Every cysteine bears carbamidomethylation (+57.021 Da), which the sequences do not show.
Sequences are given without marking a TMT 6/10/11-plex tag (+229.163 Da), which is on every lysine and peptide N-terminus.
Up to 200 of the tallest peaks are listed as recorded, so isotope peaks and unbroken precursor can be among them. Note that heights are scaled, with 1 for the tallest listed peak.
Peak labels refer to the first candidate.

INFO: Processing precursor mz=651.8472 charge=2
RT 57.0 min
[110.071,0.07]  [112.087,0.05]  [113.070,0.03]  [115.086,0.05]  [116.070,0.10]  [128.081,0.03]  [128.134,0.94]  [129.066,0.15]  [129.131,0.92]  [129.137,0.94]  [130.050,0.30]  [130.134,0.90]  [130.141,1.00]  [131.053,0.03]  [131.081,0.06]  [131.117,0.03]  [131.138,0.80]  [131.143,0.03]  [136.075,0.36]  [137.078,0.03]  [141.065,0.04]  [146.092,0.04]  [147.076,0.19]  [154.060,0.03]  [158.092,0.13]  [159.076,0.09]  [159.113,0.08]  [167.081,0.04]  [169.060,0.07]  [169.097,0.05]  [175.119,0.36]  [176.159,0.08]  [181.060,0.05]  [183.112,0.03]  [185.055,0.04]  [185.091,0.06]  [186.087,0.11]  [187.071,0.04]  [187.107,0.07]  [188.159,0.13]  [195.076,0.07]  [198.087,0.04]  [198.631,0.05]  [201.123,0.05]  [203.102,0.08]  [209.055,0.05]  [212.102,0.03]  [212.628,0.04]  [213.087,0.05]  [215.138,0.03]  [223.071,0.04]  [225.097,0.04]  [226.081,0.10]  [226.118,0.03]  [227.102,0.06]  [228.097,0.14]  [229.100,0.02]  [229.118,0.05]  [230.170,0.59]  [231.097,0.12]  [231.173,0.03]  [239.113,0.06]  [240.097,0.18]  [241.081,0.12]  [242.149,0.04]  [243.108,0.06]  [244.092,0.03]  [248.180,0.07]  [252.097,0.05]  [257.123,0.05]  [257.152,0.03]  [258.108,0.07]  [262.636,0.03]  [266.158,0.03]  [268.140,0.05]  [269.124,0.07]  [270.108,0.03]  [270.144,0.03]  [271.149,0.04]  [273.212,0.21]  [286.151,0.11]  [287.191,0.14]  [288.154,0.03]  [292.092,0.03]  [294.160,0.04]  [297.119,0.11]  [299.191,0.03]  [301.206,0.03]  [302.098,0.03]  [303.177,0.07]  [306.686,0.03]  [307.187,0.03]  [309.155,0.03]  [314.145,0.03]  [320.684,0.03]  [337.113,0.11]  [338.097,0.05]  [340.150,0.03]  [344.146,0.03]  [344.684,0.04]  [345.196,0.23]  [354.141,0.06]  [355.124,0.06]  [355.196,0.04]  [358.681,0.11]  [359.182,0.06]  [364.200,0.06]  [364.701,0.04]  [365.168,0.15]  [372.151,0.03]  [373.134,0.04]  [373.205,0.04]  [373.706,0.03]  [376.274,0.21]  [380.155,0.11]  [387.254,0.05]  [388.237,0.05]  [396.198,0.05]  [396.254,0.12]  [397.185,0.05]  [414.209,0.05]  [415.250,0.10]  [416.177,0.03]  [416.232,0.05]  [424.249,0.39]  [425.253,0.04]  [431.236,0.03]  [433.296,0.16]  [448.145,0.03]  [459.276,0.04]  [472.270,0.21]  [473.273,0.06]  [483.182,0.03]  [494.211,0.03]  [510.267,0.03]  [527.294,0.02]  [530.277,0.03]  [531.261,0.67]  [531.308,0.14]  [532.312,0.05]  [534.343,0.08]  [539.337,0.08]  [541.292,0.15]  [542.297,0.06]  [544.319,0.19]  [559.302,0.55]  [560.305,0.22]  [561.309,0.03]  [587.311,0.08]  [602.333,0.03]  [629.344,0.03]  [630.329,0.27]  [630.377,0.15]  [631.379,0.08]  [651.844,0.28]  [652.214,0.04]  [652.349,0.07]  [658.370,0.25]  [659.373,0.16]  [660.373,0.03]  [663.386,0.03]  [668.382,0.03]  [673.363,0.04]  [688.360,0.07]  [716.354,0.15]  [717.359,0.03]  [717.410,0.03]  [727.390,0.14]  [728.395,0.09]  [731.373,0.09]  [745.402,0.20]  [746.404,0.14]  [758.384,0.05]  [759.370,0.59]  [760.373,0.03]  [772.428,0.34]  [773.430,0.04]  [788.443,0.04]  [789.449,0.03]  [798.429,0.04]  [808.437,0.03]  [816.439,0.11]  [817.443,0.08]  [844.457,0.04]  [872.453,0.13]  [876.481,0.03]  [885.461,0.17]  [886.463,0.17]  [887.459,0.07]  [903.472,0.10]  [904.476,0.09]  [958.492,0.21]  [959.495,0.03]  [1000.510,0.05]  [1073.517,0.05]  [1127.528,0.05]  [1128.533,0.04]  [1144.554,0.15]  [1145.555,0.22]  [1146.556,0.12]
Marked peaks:
ion	m/z
y(1) +R	175.119
y(2) +Q	303.177
y(3) +Q	431.236
y(4) +L	544.319
y(5) +E	673.363
y(6) +V	772.428
y(8) +AD	958.492
b(1) +N(deam)	345.196
b(2) +A	416.232
b(3) +D	531.261
b(4) +V	630.329
b(5) +E	759.370
b(6) +L	872.453
b(7) +Q	1000.510
y(1)-NH3	158.092
y(2)-NH3	286.151
y(3)-NH3	414.209
y(4)-NH3	527.294
a(2)	388.237
a(4)	602.333
a(5)	731.373
a(6)	844.457
p++	651.844
internal DVE	344.146
imm. R-NH3	112.087
tag ion	230.170
tag reporter	128.134
tag reporter	129.131
tag reporter	129.137
tag reporter	130.134
tag reporter	130.141
tag reporter	131.138
tag reporter	131.143
tag ion isotope	231.173
p++ isotope	652.349
b(5) isotope	760.373
y(6) isotope	773.430
y(8) isotope	959.495
Potential peptides:
1. N(deam)ADVELQQR 99%
Modifications: deamidation on N1
Theoretical neutral mass: 1301.6778 Da
Matched intensity: 45%
Bond coverage: 8 of 8
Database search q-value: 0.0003
Stretches of unproven order: none

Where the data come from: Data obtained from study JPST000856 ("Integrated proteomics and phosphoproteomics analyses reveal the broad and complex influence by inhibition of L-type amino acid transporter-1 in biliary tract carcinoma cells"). Sample species: Homo sapiens. Conditions of this sample: strain: KKU-213; material: biliary tract cancer cells; extract: whole proteome. Digestion was done with trypsin. Measured on Q Exactive.